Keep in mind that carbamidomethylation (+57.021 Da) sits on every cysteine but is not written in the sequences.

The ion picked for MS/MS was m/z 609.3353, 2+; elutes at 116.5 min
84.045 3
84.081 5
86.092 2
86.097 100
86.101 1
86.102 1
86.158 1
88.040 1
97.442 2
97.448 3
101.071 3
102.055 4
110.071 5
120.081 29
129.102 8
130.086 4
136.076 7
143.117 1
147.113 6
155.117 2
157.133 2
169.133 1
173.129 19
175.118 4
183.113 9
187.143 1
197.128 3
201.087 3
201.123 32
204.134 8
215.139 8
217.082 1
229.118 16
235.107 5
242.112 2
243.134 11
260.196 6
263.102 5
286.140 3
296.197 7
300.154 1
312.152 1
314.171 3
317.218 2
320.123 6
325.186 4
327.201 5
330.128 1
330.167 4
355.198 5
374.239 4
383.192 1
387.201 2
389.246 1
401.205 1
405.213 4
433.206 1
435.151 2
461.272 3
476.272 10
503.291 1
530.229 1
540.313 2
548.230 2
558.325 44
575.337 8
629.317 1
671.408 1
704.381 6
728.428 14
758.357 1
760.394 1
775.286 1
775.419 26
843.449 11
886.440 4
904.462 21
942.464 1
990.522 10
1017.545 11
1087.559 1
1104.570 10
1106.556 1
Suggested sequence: LSLEAEVSELK
How sure: very strong
Chemical formula: C53H92N12O20
Share of listed intensity explained: 57%
Bond coverage: 9 of 10
Species: Mus musculus
Measured neutral mass: 1216.656 Da
Order taken from the database: S8-E9
Fragment assignments:
84.045,Imm-E-18
84.081,Imm-K-17
86.097,Imm-L/I
102.055,Imm-E
129.102,y1-18
130.086,y1-17
147.113,y1
173.129,a2
183.113,b2-18
201.087,internal-EA
201.123,b2
215.139,internal-LE-28
217.082,internal-SE
243.134,internal-LE
260.196,y2
296.197,b3-18
300.154,internal-AEV
314.171,internal-LEA
330.128,internal-EAE
330.167,internal-SLE
401.205,internal-SLEA
476.272,y4
575.337,y5
704.381,y6
775.419,y7
904.462,y8
1017.545,y9
1087.559,y10-17
1104.570,y10
Probable second peptide in the scan: LDFDGLPSGIGK, charge 2, m/z 609.82; its peaks: y2 204.134, b2 229.118, y3 317.218, y4 374.239, y5 461.272, b5 548.230, y6 558.325, y7 671.408, y8 728.428, y10 990.522

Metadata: Sample species: Mus musculus. Recorded for this sample: material: whole brain lysate immunoprecipitate; treatment: anti-Gαo IP, GTPγS; dose: 100 µM nucleotide; extract: gel plug in-gel tryptic digest. The proteins underwent trypsin digestion. The instrument in this experiment was Q Exactive Plus; ions were fragmented by HCD.